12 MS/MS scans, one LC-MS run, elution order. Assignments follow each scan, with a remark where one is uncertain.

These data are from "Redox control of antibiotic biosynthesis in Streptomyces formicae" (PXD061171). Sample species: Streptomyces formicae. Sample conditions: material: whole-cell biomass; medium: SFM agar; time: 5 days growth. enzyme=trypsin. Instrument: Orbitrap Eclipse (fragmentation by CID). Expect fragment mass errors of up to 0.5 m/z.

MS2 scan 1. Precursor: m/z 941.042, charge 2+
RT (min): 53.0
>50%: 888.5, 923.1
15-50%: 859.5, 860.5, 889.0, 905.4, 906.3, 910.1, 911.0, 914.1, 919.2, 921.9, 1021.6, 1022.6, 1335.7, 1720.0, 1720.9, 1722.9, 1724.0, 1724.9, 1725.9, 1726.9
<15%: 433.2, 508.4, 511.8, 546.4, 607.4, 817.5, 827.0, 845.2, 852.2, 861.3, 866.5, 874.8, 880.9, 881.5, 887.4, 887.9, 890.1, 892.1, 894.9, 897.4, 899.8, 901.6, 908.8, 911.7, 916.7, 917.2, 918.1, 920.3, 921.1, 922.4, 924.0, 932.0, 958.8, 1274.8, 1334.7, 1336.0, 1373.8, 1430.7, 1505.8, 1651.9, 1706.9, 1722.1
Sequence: [TMTpro]-AGLPTDREEVGK[TMTpro] at M+1
Certainty: 70%
Other candidates: none in contention
Assignments: 508.4 y2, 546.4 b3, 607.4 y3, 859.5 b6, 1021.6 y6, 1334.7 y9, 1430.7 y10-NH3

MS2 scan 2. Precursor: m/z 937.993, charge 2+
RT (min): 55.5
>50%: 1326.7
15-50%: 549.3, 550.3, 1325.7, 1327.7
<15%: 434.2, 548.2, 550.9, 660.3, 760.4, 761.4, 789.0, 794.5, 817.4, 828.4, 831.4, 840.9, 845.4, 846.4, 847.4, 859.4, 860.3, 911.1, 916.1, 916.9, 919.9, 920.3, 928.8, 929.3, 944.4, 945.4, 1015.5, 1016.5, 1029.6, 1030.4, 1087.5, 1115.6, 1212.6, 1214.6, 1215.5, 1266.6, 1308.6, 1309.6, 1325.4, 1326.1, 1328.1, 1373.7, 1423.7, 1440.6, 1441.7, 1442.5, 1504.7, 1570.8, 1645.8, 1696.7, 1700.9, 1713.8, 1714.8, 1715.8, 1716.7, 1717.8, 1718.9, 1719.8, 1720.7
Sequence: [TMTpro]-EDPNVAVGQ[Deamidated]GTMPVR
Certainty: 75%
Other candidates: [TMTpro]-EDPN[Deamidated]VAVGQGTMPVR, probability 15%
Assignments, taking the likeliest candidate: 434.2 b1, 549.3 b2, 550.3 b2 isotope, 660.3 y6, 846.4 y8, 847.4 y8 isotope, 859.4 b5, 860.3 b5 isotope, 1016.5 y10, 1029.6 b7, 1115.6 y11, 1308.6 y13-H2O, 1326.7 y13, 1327.7 y13 isotope, 1373.7 b11, 1441.7 y14, 1504.7 b12, 1700.9 b14

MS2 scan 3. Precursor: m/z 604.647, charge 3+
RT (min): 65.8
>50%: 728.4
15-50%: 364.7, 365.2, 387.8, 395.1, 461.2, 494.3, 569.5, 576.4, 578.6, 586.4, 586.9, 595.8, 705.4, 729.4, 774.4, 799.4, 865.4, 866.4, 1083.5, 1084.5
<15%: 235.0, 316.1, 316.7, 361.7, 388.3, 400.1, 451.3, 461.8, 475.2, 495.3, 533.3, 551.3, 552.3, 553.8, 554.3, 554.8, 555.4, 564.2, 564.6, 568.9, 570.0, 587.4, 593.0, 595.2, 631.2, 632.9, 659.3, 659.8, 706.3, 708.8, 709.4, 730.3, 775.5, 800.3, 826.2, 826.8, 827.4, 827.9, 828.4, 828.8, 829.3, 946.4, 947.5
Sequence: [TMTpro]-GLTEC[Carbamidomethyl]FAPHVYGR at M+1
Certainty: 99%
Other candidates: none in contention
Assignments: 316.1 y5 2+ or y8 3+, 364.7 y6 2+, 395.1 y3, 400.1 y7 2+, 475.2 b2, 494.3 y4, 495.3 y4 isotope, 554.3 y9 2+, 576.4 b3, 659.3 b9 2+, 705.4 b4, 706.3 b4 isotope, 708.8 b10 2+, 728.4 y6, 729.4 y6 isotope, 799.4 y7, 800.3 y7 isotope, 865.4 b5, 866.4 b5 isotope, 946.4 y8, 1083.5 b7, 1084.5 b7 isotope

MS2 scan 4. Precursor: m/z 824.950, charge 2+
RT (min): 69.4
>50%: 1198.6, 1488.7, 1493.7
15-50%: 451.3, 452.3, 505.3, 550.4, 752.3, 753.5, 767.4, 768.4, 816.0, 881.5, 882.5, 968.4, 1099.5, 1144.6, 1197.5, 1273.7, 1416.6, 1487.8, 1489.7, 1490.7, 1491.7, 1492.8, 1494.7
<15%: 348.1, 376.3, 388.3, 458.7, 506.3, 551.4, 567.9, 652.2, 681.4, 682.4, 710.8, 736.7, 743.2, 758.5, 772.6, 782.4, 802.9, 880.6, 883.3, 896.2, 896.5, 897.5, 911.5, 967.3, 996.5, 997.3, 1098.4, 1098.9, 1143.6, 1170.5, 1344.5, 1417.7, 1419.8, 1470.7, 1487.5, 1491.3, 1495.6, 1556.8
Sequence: [TMTpro]-AEFDEAMVK[TMTpro] at M+1
Certainty: 99%
Other candidates: none in contention
Assignments: 348.1 a1, 376.3 b1, 451.3 y1, 452.3 y1 isotope, 505.3 b2, 550.4 y2, 652.2 b3, 681.4 y3, 752.3 y4, 767.4 b4, 881.5 y5, 896.5 b5, 967.3 b6, 996.5 y6, 1098.4 b7, 1143.6 y7, 1197.5 b8

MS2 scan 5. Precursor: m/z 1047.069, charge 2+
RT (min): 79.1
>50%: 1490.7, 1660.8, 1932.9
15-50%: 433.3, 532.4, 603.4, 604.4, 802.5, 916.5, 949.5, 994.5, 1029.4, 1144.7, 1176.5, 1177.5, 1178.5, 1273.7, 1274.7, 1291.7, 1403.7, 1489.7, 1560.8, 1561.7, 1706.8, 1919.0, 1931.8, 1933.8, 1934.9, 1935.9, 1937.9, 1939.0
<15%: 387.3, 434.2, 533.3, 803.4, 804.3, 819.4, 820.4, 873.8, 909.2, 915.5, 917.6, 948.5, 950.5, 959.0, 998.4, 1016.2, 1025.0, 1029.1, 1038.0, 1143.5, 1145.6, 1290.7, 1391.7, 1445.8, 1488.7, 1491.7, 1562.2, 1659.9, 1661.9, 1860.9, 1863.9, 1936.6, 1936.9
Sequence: [TMTpro]-QVASEEVELTAQDLVR at M+2
Certainty: 80%
Other candidates: [TMTpro]-QVASEEVELTAQ[Deamidated]DLVR at M+1, probability 5%
Either deamidation, or the instrument picked a heavier isotope.
Assignments, taking the likeliest candidate: 387.3 y3, 433.3 b1, 532.4 b2, 603.4 b3, 802.5 y7 or b5-NH3, 819.4 b5, 915.5 y8, 948.5 b6, 1029.4 b7-H2O, 1038.0 p-NH3 2+, 1143.5 y10, 1176.5 b8, 1488.7 y13

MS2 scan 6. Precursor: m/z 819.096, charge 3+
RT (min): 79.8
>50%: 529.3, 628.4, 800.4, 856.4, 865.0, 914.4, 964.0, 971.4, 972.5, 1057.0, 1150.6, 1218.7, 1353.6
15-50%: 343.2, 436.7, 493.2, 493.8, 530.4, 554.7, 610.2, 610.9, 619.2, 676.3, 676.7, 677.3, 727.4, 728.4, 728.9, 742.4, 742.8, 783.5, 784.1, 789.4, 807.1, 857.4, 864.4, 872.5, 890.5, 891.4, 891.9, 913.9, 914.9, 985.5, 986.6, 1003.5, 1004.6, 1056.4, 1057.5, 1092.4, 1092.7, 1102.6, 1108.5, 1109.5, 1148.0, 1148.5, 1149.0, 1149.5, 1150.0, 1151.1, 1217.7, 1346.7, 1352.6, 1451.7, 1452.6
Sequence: [TMTpro]-EEILTIVDEHDEVVGEAPR at M+1
Certainty: 99%
Other candidates: none in contention
Assignments: 343.2 y3, 529.3 y5, 530.4 y5 isotope, 554.7 y10 2+, 610.2 y11-H2O 2+ or y6-H2O, 619.2 y11 2+, 628.4 y6, 676.3 b3, 677.3 y12 2+, 727.4 y7, 742.4 b10 2+, 789.4 b4, 800.4 b11 2+, 856.4 y8, 857.4 y8 isotope, 864.4 b12 2+, 872.5 b5-H2O, 890.5 b5, 891.4 b5 isotope, 914.4 b13 2+, 964.0 b14 2+, 971.4 y9, 985.5 b6-H2O, 986.6 b6-NH3, 1003.5 b6, 1057.0 b16 2+, 1092.4 b17 2+, 1102.6 b7, 1108.5 y10, 1217.7 b8, 1346.7 b9, 1352.6 y12, 1451.7 y13

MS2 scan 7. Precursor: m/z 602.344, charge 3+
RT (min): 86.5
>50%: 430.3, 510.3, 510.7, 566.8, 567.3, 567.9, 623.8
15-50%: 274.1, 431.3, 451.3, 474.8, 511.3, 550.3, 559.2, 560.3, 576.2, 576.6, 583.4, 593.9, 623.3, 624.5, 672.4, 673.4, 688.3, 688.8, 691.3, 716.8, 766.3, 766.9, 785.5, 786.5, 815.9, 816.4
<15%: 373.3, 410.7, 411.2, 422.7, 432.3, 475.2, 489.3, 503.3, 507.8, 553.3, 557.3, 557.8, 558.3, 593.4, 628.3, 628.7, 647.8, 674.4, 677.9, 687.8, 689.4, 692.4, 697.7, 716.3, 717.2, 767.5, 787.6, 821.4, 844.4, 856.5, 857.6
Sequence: [TMTpro]-SEAVEQAIIEGVVR at M+1
Certainty: 98%
Other candidates: none in contention
Assignments: 274.1 y2, 373.3 y3, 430.3 y4, 503.3 b2-H2O, 510.7 b7 2+, 557.3 y10 2+, 559.2 y5, 566.8 b8 2+, 623.8 b9 2+, 672.4 y6, 688.3 b10 2+, 691.3 b4, 697.7 y13-H2O 2+, 785.5 y7, 856.5 y8

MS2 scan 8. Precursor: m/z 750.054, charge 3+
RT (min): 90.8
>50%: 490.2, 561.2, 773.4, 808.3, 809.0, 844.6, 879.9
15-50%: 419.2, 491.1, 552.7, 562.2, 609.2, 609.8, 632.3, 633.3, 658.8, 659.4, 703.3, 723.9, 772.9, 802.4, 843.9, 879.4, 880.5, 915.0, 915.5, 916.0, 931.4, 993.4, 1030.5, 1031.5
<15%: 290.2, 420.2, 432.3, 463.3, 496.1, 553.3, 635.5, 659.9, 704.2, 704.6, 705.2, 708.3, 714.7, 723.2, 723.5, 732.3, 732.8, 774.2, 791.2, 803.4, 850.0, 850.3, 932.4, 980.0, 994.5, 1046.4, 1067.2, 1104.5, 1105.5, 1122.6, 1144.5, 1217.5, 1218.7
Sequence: [TMTpro]-SAPGSGDDLIVEVAAAAEDR at M+1
Certainty: 99%
Other candidates: none in contention
Assignments: 290.2 y2, 419.2 y3, 420.2 y3 isotope, 463.3 b2, 490.2 y4, 491.1 y4 isotope, 552.7 b9 2+, 561.2 y5, 562.2 y5 isotope, 609.8 b10 2+, 632.3 y6, 658.8 b11 2+, 703.3 y7, 704.2 y7 isotope, 723.5 b12 2+, 772.9 b13 2+ or y15 2+, 802.4 y8, 803.4 y8 isotope, 808.3 b14 2+, 843.9 b15 2+, 844.6 y17 2+, 879.9 b16 2+, 915.0 b17 2+, 931.4 y9, 932.4 y9 isotope, 980.0 b18 2+, 1030.5 y10, 1031.5 y10 isotope, 1104.5 b9, 1105.5 b9 isotope, 1217.5 b10

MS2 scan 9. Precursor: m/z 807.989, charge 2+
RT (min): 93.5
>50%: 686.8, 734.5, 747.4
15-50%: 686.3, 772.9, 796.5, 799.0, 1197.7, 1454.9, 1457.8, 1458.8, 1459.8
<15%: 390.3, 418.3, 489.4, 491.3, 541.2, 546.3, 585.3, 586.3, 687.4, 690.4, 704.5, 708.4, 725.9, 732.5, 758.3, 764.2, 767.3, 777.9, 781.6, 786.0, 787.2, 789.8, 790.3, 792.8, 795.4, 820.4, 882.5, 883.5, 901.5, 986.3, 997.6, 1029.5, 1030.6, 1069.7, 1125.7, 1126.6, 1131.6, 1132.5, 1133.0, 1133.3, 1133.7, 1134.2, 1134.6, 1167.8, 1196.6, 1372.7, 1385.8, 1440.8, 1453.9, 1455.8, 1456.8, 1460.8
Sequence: [TMTpro]-IAGWSPLPLTVR at M+1
Certainty: 75%
Other candidates: none in contention
Assignments: 390.3 a1, 418.3 b1, 489.4 b2, 546.3 b3, 585.3 y5, 704.5 a4, 732.5 b4, 795.4 y7, 882.5 y8, 1029.5 b7, 1125.7 y10, 1126.6 b8, 1196.6 y11

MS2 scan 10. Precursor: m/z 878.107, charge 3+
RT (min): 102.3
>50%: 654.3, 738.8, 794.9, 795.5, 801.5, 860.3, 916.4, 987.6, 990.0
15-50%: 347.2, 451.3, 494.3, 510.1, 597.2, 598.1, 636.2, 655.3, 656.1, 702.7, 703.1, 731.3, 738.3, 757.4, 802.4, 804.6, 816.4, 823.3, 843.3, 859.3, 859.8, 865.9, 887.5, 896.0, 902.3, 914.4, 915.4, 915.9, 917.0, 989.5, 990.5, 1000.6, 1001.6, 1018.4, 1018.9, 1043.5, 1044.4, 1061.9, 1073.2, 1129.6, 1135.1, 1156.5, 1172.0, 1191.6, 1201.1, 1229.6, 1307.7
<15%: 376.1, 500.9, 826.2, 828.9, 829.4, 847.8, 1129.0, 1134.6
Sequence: [TMTpro]-AQQALALC[Carbamidomethyl]DEAIELFGSYGDR at M+1
Certainty: 99%
Other candidates: none in contention
Assignments: 347.2 y3, 376.1 b1, 510.1 y4, 597.2 y5, 654.3 y6, 655.3 y6 isotope, 702.7 b10 2+, 738.8 b11 2+, 794.9 b12 2+, 801.5 y7, 802.4 y7 isotope, 816.4 b5 or y14 2+, 859.8 b13 2+, 887.5 b6, 914.4 y8, 916.4 b14 2+, 990.0 b15 2+, 1000.6 b7 or y18 2+, 1043.5 y9, 1044.4 y9 isotope, 1156.5 y10, 1172.0 b19 2+

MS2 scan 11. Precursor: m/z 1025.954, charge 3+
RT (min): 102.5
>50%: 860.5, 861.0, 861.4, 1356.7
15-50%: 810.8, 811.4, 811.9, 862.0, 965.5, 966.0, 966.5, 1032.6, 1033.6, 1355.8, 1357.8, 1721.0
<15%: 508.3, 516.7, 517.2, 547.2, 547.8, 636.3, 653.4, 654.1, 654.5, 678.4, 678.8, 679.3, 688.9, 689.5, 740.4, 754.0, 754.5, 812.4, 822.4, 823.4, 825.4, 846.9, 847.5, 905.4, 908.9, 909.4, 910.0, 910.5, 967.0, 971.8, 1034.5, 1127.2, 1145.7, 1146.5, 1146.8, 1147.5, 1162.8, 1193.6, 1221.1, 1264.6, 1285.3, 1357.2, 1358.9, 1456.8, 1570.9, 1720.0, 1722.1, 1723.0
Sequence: [TMTpro]-K[TMTpro]IQDLVAEDVPILPLWQGK[TMTpro] at M+1
Certainty: 99%
Other candidates: none in contention
Assignments: 508.3 y2, 517.2 y6 2+, 636.3 y3, 653.4 b6 2+, 678.8 y9 2+, 688.9 b7 2+, 811.4 b9 2+, 822.4 y4, 823.4 y4 isotope, 861.0 b10 2+, 909.4 b11 2+, 966.0 b12 2+, 1032.6 y6, 1127.2 b15 2+, 1145.7 y7, 1355.8 y9, 1720.0 b10

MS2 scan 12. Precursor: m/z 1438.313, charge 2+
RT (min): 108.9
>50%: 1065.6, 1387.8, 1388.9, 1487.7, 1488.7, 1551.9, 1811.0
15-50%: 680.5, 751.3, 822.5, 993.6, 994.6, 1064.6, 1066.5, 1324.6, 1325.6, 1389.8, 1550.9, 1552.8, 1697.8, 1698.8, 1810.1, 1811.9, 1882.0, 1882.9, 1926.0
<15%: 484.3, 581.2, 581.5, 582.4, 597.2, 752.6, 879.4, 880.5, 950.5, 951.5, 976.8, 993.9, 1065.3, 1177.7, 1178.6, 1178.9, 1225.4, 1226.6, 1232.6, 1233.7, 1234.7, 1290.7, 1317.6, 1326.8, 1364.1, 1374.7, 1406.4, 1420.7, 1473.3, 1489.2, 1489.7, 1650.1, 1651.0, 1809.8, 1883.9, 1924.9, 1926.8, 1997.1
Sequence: [TMTpro]-LYVAAGADC[Carbamidomethyl]VYPILAPVEAIPVLR at M+1
Certainty: 99%
Other candidates: none in contention
Assignments: 484.3 y4, 581.2 b2, 597.2 y5, 680.5 b3, 751.3 b4, 822.5 b5, 879.4 b6, 950.5 b7, 951.5 b7 isotope, 993.6 y9, 1064.6 y10, 1065.6 b8, 1066.5 b8 isotope, 1177.7 y11, 1225.4 b9, 1290.7 y12, 1324.6 b10, 1387.8 y13, 1487.7 b11, 1488.7 b11 isotope, 1550.9 y14, 1650.1 y15, 1697.8 b13, 1698.8 b13 isotope, 1810.1 y16, 1811.0 b14, 1811.9 b14 isotope, 1882.0 b15, 1924.9 y17